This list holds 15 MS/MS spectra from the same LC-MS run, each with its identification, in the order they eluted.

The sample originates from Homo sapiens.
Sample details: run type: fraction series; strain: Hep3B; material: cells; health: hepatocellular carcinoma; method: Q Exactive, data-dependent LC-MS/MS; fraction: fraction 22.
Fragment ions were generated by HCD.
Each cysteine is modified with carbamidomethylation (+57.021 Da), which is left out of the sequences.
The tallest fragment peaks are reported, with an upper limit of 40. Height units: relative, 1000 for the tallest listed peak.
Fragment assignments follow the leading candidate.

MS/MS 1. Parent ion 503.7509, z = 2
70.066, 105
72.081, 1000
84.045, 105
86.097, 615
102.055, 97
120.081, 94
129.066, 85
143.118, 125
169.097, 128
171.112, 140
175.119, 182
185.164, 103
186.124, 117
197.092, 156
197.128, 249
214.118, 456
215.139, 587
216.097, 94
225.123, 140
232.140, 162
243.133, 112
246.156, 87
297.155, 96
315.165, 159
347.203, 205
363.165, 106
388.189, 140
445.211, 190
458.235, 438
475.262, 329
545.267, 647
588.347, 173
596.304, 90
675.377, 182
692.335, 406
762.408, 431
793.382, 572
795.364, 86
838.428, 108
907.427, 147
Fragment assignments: 175.12 (y1); 232.14 (y2); 458.24 (y4); 545.27 (y5); 692.34 (y6); 793.38 (y7); 907.43 (y8); 214.12 (b2); 315.17 (b3); 388.19 (y7-H2O++); 197.09 (b2-NH3); 297.16 (b3-H2O); 445.21 (b4-NH3); 186.12 (a2); 216.10 (NT internal); 363.17 (NTF internal); 70.07 (imm. P); 72.08 (imm. V); 84.05 (imm. E-H2O); 102.06 (imm. E); 120.08 (imm. F)
Proposed peptide: VNTFSPEGR
P(correct): 0.99
Also possible: none
Chemical formula: C43H67N13O15

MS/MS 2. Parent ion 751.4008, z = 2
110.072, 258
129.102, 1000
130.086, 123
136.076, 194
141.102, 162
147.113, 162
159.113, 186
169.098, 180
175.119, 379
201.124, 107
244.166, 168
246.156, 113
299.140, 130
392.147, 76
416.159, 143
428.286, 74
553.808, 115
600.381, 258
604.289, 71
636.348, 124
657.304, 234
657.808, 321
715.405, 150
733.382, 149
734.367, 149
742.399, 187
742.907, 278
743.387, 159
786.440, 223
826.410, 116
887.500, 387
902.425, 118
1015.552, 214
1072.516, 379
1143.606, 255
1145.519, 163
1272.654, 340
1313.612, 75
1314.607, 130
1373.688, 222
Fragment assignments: 175.12 (y1); 246.16 (y2); 600.38 (y5); 715.41 (y6); 786.44 (y7); 887.50 (y8); 1015.55 (y9); 1143.61 (y10); 1272.65 (y11); 1373.69 (y12); 902.43 (b8); 742.40 (prec-H2O++); 742.91 (prec-H2O++ isotope)
Proposed peptide: KTEQQTADQLLAR
P(correct): 0.99
Also possible: none
Chemical formula: C62H108N20O23

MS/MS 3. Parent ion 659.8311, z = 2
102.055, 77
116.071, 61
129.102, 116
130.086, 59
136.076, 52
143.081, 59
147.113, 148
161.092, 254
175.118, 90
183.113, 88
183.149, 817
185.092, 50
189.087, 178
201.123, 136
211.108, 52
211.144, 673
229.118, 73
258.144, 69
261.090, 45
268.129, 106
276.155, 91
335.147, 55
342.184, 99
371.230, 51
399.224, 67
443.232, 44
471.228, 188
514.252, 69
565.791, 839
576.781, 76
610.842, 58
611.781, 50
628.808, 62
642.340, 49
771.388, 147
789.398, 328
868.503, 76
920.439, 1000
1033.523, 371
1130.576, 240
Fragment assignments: 147.11 (y1); 276.16 (y2); 789.40 (y7); 920.44 (y8); 1033.52 (y9); 1130.58 (y10); 565.79 (y10++); 189.09 (b2); 399.22 (b4); 129.10 (y1-H2O); 130.09 (y1-NH3); 371.23 (y3-H2O); 642.34 (y6-H2O); 771.39 (y7-H2O); 268.13 (b3-H2O); 161.09 (a2); 258.14 (a3); 183.11 (SI-H2O internal); 183.15 (PL-CO internal); 185.09 (SP internal); 201.12 (SI internal); 211.14 (PL internal); 261.09 (ME internal); 342.18 (PLM internal); 471.23 (PLME internal); 514.25 (PSSIE internal); 102.06 (imm. E)
Proposed peptide: TSPLMEPSSIEK
P(correct): 0.99
Also possible: none
Chemical formula: C56H95N13O21S

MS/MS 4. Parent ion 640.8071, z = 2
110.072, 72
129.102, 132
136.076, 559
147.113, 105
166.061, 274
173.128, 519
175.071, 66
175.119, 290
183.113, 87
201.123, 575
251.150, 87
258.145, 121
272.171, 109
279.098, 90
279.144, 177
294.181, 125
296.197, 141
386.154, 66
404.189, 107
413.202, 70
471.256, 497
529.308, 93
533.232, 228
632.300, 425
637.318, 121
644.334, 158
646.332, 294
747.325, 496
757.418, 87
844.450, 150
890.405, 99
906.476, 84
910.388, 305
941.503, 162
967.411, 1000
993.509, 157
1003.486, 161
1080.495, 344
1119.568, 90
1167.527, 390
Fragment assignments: 175.12 (y1); 404.19 (y3); 533.23 (y4); 632.30 (y5); 747.33 (y6); 910.39 (y7); 967.41 (y8); 1080.50 (y9); 1167.53 (y10); 201.12 (b2); 183.11 (b2-H2O); 296.20 (b3-H2O); 173.13 (a2); 258.15 (SLG internal); 279.10 (YD internal); 136.08 (imm. Y)
Proposed peptide: ISLGYDVENDR
P(correct): 0.99
Also possible: none
Chemical formula: C54H85N15O21

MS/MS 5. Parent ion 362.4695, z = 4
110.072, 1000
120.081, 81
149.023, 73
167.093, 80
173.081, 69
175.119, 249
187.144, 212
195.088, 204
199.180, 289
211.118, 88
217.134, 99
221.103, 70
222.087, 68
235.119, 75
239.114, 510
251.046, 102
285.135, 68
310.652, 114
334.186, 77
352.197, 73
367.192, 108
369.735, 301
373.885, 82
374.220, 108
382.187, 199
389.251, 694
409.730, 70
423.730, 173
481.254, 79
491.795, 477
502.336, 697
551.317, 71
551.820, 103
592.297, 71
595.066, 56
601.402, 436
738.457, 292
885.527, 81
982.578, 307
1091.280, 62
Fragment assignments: 175.12 (y1); 389.25 (y3); 502.34 (y4); 601.40 (y5); 738.46 (y6); 369.74 (y6++); 885.53 (y7); 982.58 (y8); 491.80 (y8++); 373.89 (y9+++); 423.73 (b7++); 551.32 (y9-H2O++); 199.18 (a2); 211.12 (TH-CO internal); 221.10 (TH-H2O internal); 235.12 (HP internal); 239.11 (TH internal); 285.14 (FH internal); 334.19 (ITH-H2O internal); 352.20 (ITH internal); 382.19 (HPF internal); 481.25 (PFHV internal); 110.07 (imm. H); 120.08 (imm. F); 374.22 (y9+++ isotope)
Proposed peptide: LITHPFHVITLR
P(correct): 0.99
Also possible: none
Chemical formula: C69H111N19O15

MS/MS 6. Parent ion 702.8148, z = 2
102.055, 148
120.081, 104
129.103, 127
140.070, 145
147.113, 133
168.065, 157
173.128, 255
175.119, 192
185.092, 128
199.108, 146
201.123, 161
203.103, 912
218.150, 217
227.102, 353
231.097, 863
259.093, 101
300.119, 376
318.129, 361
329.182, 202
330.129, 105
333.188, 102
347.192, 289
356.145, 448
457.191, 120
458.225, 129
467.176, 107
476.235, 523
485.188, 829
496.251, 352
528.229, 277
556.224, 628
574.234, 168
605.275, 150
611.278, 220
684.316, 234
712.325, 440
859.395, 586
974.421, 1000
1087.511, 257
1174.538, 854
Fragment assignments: 175.12 (y1); 333.19 (y3); 496.25 (y4); 611.28 (y5); 712.33 (y6); 859.40 (y7); 974.42 (y8); 1087.51 (y9); 1174.54 (y10); 231.10 (b2); 318.13 (b3); 300.12 (b3-H2O); 528.23 (b5-H2O); 203.10 (a2); 173.13 (SL-CO internal); 201.12 (SL internal); 102.06 (imm. E); 120.08 (imm. F)
Proposed peptide: TESLDFTDYASR
P(correct): 0.99
Also possible: none
Chemical formula: C60H89N15O24

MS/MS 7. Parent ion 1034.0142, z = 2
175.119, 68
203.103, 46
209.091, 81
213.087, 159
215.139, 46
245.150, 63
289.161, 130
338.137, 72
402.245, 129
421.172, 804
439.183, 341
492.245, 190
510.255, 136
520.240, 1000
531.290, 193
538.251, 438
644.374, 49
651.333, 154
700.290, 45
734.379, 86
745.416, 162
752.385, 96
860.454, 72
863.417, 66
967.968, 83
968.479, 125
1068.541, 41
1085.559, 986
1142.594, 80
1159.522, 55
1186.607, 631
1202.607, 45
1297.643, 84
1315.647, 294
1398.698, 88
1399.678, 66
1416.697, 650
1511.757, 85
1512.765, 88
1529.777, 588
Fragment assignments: 175.12 (y1); 289.16 (y2); 402.25 (y3); 531.29 (y4); 644.37 (y5); 745.42 (y6); 860.45 (y7); 1085.56 (y9); 1186.61 (y10); 1315.65 (y11); 1416.70 (y12); 1529.78 (y13); 209.09 (b2); 338.14 (b3); 439.18 (b4); 538.25 (b5); 651.33 (b6); 752.39 (b7); 1068.54 (y9-NH3); 1297.64 (y11-H2O); 1398.70 (y12-H2O); 1399.68 (y12-NH3); 1511.76 (y13-H2O); 1512.77 (y13-NH3); 421.17 (b4-H2O); 520.24 (b5-H2O); 734.38 (b7-H2O); 863.42 (b8-H2O); 510.26 (a5); 215.14 (LT internal)
Proposed peptide: (-17.03)-QPETVLTETPQDTIELNR
P(correct): 0.99
Also possible: none
Chemical formula: C88H143N23O34

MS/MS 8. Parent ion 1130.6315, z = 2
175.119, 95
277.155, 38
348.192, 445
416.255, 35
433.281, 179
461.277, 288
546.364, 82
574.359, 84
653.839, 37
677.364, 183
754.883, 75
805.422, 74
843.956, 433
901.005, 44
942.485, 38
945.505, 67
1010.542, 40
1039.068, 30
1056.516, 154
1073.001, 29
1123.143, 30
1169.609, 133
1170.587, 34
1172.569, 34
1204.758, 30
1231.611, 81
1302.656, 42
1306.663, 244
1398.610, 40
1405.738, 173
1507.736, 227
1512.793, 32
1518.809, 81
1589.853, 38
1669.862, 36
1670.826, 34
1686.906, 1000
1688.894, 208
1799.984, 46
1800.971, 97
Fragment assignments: 175.12 (y1); 677.36 (y5); 805.42 (y6); 942.49 (y7); 1056.52 (y8); 1169.61 (y9); 1306.66 (y10); 653.84 (y10++); 1405.74 (y11); 1518.81 (y12); 1589.85 (y13); 1686.91 (y14); 843.96 (y14++); 1799.98 (y15); 348.19 (b3); 461.28 (b4); 574.36 (b5); 1204.76 (b11); 1669.86 (y14-NH3); 433.28 (a4); 546.36 (a5); 277.16 (YL internal)
Proposed peptide: LAYLLPAIVHINHQPYLER
P(correct): 0.99
Also possible: none
Chemical formula: C107H166N28O26

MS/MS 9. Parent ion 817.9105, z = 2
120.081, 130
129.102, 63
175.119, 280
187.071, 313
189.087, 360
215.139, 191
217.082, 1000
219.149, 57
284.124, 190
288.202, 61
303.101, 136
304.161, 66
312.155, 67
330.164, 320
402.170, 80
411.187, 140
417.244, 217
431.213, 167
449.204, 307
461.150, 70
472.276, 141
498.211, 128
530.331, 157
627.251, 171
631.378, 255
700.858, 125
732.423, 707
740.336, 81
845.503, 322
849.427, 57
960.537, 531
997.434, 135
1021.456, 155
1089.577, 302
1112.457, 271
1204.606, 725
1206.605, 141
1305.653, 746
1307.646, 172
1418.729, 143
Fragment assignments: 175.12 (y1); 304.16 (y2); 417.24 (y3); 530.33 (y4); 631.38 (y5); 732.42 (y6); 845.50 (y7); 960.54 (y8); 1089.58 (y9); 1204.61 (y10); 1305.65 (y11); 1418.73 (y12); 217.08 (b2); 330.16 (b3); 431.21 (b4); 700.86 (y12-H2O++); 312.16 (b3-H2O); 189.09 (a2); 215.14 (LT internal); 461.15 (TDED internal)
Proposed peptide: SELTDEDITTILER
P(correct): 0.99
Also possible: none
Chemical formula: C68H115N17O29

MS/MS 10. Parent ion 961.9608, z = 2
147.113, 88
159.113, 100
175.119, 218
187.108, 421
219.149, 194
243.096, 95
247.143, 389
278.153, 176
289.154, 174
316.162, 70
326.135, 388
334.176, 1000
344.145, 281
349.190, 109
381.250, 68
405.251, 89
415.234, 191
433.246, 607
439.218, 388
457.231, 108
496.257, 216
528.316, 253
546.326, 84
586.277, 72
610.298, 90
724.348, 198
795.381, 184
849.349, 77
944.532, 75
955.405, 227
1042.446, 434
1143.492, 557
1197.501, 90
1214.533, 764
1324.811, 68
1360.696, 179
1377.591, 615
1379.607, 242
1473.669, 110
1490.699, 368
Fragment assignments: 147.11 (y1); 278.15 (y2); 349.19 (y3); 496.26 (y4); 610.30 (y5); 724.35 (y6); 795.38 (y7); 955.41 (y8); 1042.45 (y9); 1143.49 (y10); 1214.53 (y11); 1377.59 (y12); 187.11 (b2); 334.18 (b3); 433.25 (b4); 546.33 (b5); 1197.50 (y11-NH3); 1473.67 (y13-NH3); 316.16 (b3-H2O); 415.23 (b4-H2O); 528.32 (b5-H2O); 159.11 (a2); 405.25 (a4); 219.15 (VF-CO internal); 247.14 (VF internal)
Proposed peptide: SVFVLYATSCANNFAMK
P(correct): 0.99
Also possible: none
Chemical formula: C86H131N21O25S2

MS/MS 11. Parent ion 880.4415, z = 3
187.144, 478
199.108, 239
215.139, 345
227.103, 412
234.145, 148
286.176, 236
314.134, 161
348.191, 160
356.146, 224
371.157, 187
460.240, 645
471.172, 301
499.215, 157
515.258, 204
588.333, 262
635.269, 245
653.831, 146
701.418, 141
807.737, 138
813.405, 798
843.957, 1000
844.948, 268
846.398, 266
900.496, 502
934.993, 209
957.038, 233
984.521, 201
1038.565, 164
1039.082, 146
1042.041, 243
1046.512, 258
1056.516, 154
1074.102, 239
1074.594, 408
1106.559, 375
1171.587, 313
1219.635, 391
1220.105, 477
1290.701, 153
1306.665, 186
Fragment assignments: 234.15 (y2); 460.24 (y4); 588.33 (y5); 701.42 (y6); 1219.64 (y10); 1290.70 (y11); 934.99 (y16++); 984.52 (y17++); 1042.04 (y18++); 1106.56 (y19++); 813.41 (y21+++); 314.13 (PES internal); 356.15 (PEE internal); 471.17 (PEED internal)
Proposed peptide: SLPEEDVAEIQHAEEFLIKPESK selected as M+1
P(correct): 0.85
Also possible: none
Chemical formula: C117H184N28O41

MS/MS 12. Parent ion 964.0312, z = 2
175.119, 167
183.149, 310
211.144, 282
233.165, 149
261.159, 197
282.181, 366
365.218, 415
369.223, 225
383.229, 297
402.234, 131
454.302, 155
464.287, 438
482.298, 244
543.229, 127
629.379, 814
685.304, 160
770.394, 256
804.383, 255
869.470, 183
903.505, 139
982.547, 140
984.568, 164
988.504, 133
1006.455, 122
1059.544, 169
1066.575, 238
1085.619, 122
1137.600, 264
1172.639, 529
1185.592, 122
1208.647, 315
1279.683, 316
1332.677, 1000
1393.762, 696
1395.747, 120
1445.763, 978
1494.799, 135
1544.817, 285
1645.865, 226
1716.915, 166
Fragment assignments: 175.12 (y1); 629.38 (y5); 984.57 (y8); 1085.62 (y9); 1172.64 (y10); 1332.68 (y11); 1445.76 (y12); 1544.82 (y13); 1645.87 (y14); 1716.92 (y15); 211.14 (b2); 282.18 (b3); 383.23 (b4); 482.30 (b5); 1185.59 (b11); 365.22 (b4-H2O); 464.29 (b5-H2O); 183.15 (a2); 454.30 (a5)
Proposed peptide: PLATVICSTNQIPMLIR
P(correct): 0.99
Also possible: none
Chemical formula: C84H147N23O24S2

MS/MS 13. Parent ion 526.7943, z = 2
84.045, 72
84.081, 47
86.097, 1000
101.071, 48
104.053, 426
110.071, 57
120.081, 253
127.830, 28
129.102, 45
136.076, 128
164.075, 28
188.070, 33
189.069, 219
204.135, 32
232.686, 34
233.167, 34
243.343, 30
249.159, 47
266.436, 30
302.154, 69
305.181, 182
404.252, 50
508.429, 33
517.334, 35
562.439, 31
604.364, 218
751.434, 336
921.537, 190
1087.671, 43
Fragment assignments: 204.14 (y2); 305.18 (y3); 404.25 (y4); 517.33 (y5); 604.36 (y6); 751.43 (y7); 921.54 (y9); 189.07 (b2); 302.15 (b3); 129.10 (y1-H2O); 84.08 (imm. K-NH3); 86.10 (imm. L/I); 104.05 (imm. M); 120.08 (imm. F)
Proposed peptide: MGIFSLVTGK
P(correct): 0.99
Also possible: none
Chemical formula: C48H81N11O13S

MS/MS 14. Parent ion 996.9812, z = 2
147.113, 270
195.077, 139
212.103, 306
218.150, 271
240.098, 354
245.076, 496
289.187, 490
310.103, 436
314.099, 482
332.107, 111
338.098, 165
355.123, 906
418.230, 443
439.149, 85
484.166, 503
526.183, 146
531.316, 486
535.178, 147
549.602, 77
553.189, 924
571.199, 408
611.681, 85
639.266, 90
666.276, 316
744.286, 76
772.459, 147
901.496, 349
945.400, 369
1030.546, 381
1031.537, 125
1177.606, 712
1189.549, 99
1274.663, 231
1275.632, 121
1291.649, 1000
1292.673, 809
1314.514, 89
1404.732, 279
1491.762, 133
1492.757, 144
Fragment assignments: 147.11 (y1); 218.15 (y2); 289.19 (y3); 418.23 (y4); 531.32 (y5); 772.46 (y7); 901.50 (y8); 1030.55 (y9); 1177.61 (y10); 1275.63 (y11-NH3); 571.20 (b5-NH3); 945.40 (b8-H2O)
Proposed peptide: (+43.01)-QADETLDFEEQILEAAK
P(correct): 0.90
Also possible: none
Chemical formula: C85H133N21O34

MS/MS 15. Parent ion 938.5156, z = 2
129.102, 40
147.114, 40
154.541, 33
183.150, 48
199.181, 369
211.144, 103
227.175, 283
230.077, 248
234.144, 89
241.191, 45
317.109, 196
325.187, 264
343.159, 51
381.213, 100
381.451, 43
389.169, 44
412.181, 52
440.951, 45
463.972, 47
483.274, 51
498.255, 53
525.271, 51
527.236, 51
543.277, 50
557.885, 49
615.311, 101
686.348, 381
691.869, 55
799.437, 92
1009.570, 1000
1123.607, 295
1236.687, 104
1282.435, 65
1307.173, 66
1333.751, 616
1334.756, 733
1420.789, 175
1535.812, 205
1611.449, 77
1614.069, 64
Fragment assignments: 147.11 (y1); 234.14 (y2); 381.21 (y3); 615.31 (y5); 686.35 (y6); 799.44 (y7); 1009.57 (y9); 1123.61 (y10); 1236.69 (y11); 1333.75 (y12); 1420.79 (y13); 1535.81 (y14); 227.18 (b2); 543.28 (b5); 129.10 (y1-H2O); 525.27 (b5-H2O); 199.18 (a2); 183.15 (PL-CO internal); 211.14 (PL internal); 230.08 (ND internal); 317.11 (NDS internal); 325.19 (PLN internal); 343.16 (LND internal); 1334.76 (y12 isotope)
Proposed peptide: LLNDSPLNPLLASFFSK
P(correct): 0.99
Also possible: none
Chemical formula: C88H138N20O25